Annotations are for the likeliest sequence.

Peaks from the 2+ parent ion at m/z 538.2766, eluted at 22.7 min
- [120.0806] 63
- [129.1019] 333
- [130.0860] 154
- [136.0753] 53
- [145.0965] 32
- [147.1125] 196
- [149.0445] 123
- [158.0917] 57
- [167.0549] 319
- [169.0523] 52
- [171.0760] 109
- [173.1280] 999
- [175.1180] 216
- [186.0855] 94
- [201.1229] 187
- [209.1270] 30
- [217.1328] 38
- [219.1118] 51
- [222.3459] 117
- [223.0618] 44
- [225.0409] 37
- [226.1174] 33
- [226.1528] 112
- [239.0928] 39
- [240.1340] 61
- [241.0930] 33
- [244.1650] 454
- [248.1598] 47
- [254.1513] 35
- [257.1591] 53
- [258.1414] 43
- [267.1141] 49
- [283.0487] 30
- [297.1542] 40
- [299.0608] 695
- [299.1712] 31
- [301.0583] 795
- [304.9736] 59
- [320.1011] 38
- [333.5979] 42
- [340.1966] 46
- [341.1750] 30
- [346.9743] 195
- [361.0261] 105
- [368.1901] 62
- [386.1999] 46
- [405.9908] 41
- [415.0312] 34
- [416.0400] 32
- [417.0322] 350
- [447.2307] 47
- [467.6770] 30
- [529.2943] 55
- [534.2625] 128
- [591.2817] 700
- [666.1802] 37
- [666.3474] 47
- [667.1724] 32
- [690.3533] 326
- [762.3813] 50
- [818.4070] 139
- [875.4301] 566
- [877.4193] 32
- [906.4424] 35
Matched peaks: 175.1180 -> y1 +R, 447.2307 -> y5, 534.2625 -> y6 +S, 591.2817 -> y7 +G, 690.3533 -> y8 +V, 818.4070 -> y10 +GA, 875.4301 -> y11 +G, 201.1229 -> b2 +SL, 258.1414 -> b3 +G, 386.1999 -> b5 +GA, 158.0917 -> y1-NH3, 240.1340 -> b3-H2O, 297.1542 -> b4-H2O, 368.1901 -> b5-H2O, 173.1280 -> a2, 186.0855 -> int GGA, 299.1712 -> int LGGA
Top candidate: SLGGAVGSASGGR [99%]
PTMs: none
Elemental formula: C42H74N16O17
Error: -2.9 ppm
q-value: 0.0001
Taxon: Mus musculus
Measured neutral mass: 1074.539 Da
Order not fixed by the main ion series: S1-L2, G4-A5, A9-G12

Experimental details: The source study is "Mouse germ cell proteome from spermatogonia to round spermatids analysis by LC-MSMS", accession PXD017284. Sample species: Mus musculus. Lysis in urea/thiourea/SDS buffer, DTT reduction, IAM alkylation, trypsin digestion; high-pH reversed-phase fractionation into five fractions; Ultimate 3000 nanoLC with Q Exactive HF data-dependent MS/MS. The sample: material: male germ cells; fraction: fraction 3. Protease used: trypsin. Measured on Q Exactive HF (HCD).